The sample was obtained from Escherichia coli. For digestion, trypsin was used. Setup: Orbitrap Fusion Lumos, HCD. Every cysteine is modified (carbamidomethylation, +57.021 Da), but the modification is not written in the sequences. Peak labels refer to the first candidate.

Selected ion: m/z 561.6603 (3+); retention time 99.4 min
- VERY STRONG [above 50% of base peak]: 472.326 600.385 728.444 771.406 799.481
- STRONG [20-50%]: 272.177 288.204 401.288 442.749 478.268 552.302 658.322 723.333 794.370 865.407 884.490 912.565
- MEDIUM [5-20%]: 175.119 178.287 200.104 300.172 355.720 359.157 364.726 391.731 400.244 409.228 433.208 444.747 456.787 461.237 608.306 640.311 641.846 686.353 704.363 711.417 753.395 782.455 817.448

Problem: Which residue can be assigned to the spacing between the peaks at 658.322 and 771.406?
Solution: The peaks are 113.084 apart, matching leucine or isoleucine (L/I) with residue mass 113.084.

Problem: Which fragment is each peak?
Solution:
175.119  y1
288.204  y2
401.288  y3
472.326  y4
600.385  y5
728.444  y6
364.726  y6(2+)
799.481  y7
400.244  y7(2+)
912.565  y8
456.787  y8(2+)
300.172  b2
658.322  b6
771.406  b7
884.490  b8
711.417  y6-NH3
782.455  y7-NH3
391.731  y7-NH3(2+)
640.311  b6-H2O
753.395  b7-H2O
272.177  a2
200.104  AQ internal
359.157  TAAD internal

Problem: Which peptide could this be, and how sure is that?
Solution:
1) WITAADILAQQALLR (high)